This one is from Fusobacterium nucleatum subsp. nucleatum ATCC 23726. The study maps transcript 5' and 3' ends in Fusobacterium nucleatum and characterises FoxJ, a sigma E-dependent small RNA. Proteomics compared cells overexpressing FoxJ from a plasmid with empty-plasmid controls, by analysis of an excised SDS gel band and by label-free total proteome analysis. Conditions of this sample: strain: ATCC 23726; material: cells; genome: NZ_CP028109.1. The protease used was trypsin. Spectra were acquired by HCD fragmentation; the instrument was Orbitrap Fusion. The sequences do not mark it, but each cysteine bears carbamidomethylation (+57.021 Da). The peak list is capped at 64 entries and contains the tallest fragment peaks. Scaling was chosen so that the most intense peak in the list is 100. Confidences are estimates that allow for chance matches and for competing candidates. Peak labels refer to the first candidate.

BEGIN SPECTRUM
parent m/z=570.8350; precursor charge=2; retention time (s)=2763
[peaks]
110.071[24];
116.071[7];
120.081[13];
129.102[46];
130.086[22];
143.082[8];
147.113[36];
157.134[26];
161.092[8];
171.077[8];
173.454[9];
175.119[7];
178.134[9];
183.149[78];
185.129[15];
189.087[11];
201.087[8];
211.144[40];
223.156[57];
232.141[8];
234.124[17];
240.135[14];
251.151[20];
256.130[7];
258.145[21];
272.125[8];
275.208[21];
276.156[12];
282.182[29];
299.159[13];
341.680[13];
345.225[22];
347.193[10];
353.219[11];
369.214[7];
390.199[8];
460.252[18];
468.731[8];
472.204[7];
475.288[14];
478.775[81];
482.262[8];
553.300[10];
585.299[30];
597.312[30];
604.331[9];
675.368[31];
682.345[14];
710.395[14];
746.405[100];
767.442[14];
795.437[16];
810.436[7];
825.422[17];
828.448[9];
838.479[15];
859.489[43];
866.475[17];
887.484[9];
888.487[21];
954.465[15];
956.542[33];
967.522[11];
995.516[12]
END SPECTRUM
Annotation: 746.405 is y7, 478.775 is y9(2+), 129.102 is y1-H2O, 859.489 is y8, 147.113 is y1, 956.542 is y9, 675.368 is y6, 282.182 is b3, 157.134 is a2, 130.086 is y1-NH3, 275.208 is y2, 185.129 is b2, 475.288 is y4, 353.219 is internal APLA, 553.300 is internal PLAAEA, 604.331 is y5, 272.125 is internal AAE, 482.262 is internal PLAAE
Proposed peptide: LAPLAAEAEKK
Confidence: 0.99
Calculated mass: 1139.6550 Da
Share of listed intensity explained: 42%
Cleavages seen: 8 of 10
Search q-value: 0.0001
Protein match: Aminotransferase (aspC, D5RCE4)
Residues whose order the peaks leave open: L1-A2, A8-E9
Likely interfering peptide: STEDLHDLGR, 2+, precursor 571.78. Ions: 175.119 is y1, 189.087 is b2, 232.141 is y2, 345.225 is y3, 460.252 is y4, 597.312 is y5, 710.395 is y6, 825.422 is y7, 954.465 is y8